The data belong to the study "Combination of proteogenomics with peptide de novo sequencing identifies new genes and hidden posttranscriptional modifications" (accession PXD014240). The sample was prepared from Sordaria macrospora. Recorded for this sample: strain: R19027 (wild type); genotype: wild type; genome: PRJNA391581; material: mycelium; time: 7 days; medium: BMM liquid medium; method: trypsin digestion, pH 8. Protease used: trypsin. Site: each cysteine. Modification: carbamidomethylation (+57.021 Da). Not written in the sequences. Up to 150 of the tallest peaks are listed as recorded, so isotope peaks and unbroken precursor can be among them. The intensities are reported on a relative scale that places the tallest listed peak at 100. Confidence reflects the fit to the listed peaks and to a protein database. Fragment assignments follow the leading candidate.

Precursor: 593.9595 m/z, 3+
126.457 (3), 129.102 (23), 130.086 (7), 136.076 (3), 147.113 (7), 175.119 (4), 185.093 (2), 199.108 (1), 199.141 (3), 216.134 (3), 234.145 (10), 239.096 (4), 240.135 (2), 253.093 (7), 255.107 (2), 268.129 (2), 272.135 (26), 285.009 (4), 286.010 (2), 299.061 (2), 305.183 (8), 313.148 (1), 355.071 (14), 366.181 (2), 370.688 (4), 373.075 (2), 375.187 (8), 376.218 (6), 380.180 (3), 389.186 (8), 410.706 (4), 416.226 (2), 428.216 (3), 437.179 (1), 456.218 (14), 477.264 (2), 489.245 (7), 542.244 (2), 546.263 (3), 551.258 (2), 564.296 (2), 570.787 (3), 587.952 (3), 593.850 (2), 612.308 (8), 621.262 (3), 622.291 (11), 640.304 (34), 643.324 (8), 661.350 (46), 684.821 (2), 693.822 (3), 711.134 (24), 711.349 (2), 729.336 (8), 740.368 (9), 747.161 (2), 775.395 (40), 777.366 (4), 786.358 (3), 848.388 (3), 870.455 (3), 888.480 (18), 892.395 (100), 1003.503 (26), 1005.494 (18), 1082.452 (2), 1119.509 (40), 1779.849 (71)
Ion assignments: y1 147.113, y2 234.145, y3 305.183, y4 376.218, y5 477.264, y6 564.296, y7 661.350, y8 775.395, y9 888.480, y10 1003.503, y11²⁺ 570.787, b2 272.135, b4 456.218, b6 640.304, b7 777.366, b7²⁺ 389.186, b8 892.395, b10 1119.509, y1-H2O 129.102, y1-NH3 130.086, y2-H2O 216.134, b2-NH3 255.107, b6-H2O 622.291, b7-H2O²⁺ 380.180, b10-H2O²⁺ 551.258, b13-H2O²⁺ 693.822, b14-H2O²⁺ 729.336, a6 612.308, precursor-H2O³⁺ 587.952, internal PS 185.093, internal HD 253.093, internal PSTAA 428.216, internal PSHD 437.179, internal PSPSHD 621.262
Peptide call: RDPSPSHDINPSTAASK
Assignment confidence: confident, 99%
Elemental formula: C73H118N24O28; Precursor error: +1.1 ppm; Explained intensity: 68%; Backbone bonds with an ion: 13 of 16; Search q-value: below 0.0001; Protein match: Uncharacterized protein (SMACR_08846, A0A8S9A166); Position in protein: 20-36; Organism: Sordaria macrospora; Observed mass: 1778.857 Da; Stretches of unproven order: R1-D2, P3-S4, P5-S6